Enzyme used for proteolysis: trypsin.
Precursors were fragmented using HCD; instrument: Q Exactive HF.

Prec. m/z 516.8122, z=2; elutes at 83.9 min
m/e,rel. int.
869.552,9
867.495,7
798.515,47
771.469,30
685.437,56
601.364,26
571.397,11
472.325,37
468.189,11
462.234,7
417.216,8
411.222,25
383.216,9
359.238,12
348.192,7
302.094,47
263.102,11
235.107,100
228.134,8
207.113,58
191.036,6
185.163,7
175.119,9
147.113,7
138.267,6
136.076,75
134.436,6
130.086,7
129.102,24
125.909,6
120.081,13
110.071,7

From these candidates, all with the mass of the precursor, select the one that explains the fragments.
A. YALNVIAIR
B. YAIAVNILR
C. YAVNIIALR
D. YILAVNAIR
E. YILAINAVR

YALNVIAIR, candidate A.

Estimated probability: 0.99
Ions assigned: Y immonium (136.076); y1 (175.119); a2 (207.113); int(LN) (228.134); b2 (235.107); b3 (348.192); y3 (359.238); b4 (462.234); y4 (472.325); y5 (571.397); y6 (685.437); y7 (798.515); y8 (869.552)